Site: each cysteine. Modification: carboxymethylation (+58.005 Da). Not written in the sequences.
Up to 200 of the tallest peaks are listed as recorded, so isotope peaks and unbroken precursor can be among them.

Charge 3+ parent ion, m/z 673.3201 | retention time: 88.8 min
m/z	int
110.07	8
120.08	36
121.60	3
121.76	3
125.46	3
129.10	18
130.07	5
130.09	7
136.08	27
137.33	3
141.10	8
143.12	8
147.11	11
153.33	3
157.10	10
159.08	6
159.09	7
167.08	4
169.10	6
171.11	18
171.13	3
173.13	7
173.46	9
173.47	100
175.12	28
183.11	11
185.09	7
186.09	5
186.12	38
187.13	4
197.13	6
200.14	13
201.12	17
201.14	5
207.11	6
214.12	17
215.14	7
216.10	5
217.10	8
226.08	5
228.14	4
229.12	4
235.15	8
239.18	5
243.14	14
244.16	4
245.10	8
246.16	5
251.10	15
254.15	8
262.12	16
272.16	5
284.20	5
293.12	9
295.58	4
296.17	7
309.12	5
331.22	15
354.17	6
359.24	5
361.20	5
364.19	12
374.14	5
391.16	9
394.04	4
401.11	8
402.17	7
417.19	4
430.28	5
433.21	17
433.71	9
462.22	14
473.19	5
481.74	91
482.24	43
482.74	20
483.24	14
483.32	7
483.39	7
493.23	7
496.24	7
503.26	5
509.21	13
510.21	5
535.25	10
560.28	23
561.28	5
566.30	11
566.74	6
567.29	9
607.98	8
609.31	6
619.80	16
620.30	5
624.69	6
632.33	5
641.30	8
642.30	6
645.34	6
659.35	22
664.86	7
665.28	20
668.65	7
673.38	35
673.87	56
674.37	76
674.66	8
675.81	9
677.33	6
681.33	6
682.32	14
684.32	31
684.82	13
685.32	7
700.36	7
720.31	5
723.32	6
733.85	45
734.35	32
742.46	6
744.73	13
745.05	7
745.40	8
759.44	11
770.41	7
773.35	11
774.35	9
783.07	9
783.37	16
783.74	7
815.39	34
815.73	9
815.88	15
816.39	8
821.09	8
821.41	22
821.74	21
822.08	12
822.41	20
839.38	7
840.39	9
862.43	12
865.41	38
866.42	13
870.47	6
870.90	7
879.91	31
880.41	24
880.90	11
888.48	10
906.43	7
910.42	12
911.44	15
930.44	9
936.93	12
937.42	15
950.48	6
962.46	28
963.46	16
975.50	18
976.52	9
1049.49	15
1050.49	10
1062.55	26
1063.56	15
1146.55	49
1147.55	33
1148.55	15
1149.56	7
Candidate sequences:
1) NVSAGTQDVPSPPSDYVER - 0.90
Calculated monoisotopic mass: 2016.9389 Da
Mass error: -0.2 ppm
Cleavages seen: 8 of 18
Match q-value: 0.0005
From protein: Occludin (OCLN, Q16625)
Species: Homo sapiens
Peak identities:
175.12  y1
566.30  y4
865.41  y7
433.21  y7++
962.46  y8
481.74  y8++
1049.49  y9
1146.55  y10
214.12  b2
773.35  b8
641.30  b7-NH3
186.12  a2
216.10  int SAG
402.17  int GTQD
136.08  immonium Y
187.13  a2 isotope
433.71  y7++ isotope
482.24  y8++ isotope
482.74  y8++ 2nd isotope
483.24  y8++ 3rd isotope
642.30  b7-NH3 isotope
774.35  b8 isotope
866.42  y7 isotope
963.46  y8 isotope
1050.49  y9 isotope
1147.55  y10 isotope
1148.55  y10 2nd isotope
1149.56  y10 3rd isotope
Likely also present: VALSSETEVALAR, charge 2, m/z 673.37; its peaks: b2 171.11, y2 246.16, b3 284.20, y3 359.24, y4 430.28, y7 759.44, y8 888.48, y10 1062.55

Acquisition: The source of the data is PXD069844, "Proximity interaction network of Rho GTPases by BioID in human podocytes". The biological material was derived from Homo sapiens. Experimental condition: material: immortalized podocytes, streptavidin pulldown; treatment: BioID bait Rac1; genotype: wild type. Protease for the digest: trypsin. Mass spectrometer: Orbitrap Fusion.